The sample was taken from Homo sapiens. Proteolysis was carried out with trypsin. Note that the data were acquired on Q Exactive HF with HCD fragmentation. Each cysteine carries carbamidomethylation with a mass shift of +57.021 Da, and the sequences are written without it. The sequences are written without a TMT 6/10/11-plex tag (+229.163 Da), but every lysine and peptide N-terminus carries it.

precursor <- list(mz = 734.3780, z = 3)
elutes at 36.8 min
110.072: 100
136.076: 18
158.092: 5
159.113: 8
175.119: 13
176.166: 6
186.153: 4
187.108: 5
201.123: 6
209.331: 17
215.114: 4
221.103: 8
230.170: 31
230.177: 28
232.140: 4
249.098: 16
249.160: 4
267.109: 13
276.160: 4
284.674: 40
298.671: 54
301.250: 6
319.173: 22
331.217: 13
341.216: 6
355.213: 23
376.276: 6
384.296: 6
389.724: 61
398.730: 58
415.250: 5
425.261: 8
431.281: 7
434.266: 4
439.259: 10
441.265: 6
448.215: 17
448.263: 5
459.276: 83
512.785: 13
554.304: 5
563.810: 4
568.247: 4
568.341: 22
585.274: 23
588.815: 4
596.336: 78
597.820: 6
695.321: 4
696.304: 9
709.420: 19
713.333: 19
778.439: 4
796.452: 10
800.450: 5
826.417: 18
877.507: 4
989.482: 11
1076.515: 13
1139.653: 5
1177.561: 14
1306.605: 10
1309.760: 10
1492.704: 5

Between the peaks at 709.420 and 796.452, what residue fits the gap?
Observed 87.032, residue mass 87.032, matched to serine (S).

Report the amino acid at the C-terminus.
R, that is, arginine.

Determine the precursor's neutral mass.
The calculation (m/z − 1.00728) × 3 returns 2200.112 Da.

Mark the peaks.
175.119  y1 +R
232.140  y2 +G
319.173  y3 +S
448.215  y4 +E
585.274  y5 +H
713.333  y6 +Q
826.417  y7 +L
989.482  y8 +Y
1076.515  y9 +S
1177.561  y10 +T
1306.605  y11 +E
1492.704  y13 +SV
331.217  b1 +T
459.276  b2 +Q
596.336  b3 +H
298.671  b3 2+
709.420  b4 +L
355.213  b4 2+
796.452  b5 +S
398.730  b5 2+
448.263  b6 2+ +V
512.785  b7 2+ +E
158.092  y1-NH3
215.114  y2-NH3
568.247  y5-NH3
695.321  y6-H2O
696.304  y6-NH3
441.265  b2-H2O
778.439  b5-H2O
389.724  b5-H2O 2+
877.507  b6-H2O
439.259  b6-H2O 2+
554.304  b8-H2O 2+
597.820  b9-H2O 2+
431.281  a2
568.341  a3
159.113  int(SV-CO)
187.108  int(SV)
201.123  int(LS)
249.098  int(HE-H2O)
267.109  int(HE)
110.072  H immonium
136.076  Y immonium
230.170  cleaved tag

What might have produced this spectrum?
- TQHLSVETSYLQHESGR, almost certain, 99%

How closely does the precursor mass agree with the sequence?
The theoretical value, m/z 734.3765, yields a relative error of +2.1 ppm.

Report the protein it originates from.
Mitochondrial chaperone BCS1 (BCS1L, Q9Y276), residues 74 to 90.

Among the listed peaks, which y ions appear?
y1, y2, y3, y4, y5, y6, y7, y8, y9, y10, y11 and y13.

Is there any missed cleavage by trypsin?
There are none.